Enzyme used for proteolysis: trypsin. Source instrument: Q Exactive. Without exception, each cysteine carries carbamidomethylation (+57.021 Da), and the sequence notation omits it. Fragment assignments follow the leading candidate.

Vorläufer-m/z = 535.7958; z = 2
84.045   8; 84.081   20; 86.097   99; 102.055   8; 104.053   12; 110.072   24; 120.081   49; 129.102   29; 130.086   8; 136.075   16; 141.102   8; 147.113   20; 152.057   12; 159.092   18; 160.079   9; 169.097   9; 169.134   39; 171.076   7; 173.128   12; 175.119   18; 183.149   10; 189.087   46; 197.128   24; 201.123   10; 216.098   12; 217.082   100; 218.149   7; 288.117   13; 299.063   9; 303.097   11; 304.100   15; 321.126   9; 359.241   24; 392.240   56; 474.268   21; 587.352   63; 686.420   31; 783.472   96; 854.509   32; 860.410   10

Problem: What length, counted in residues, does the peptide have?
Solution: A total of 10 residues.

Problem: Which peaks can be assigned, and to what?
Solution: y1 +R 175.119 | y3 +LA 359.241 | y4 +D 474.268 | y5 +I 587.352 | y8 +VPA 854.509 | b2 +SE 217.082 | a2 189.087 | imm. E-H2O 84.045 | imm. L/I 86.097 | imm. E 102.055

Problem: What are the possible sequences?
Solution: SEVPAIDLAR - 99%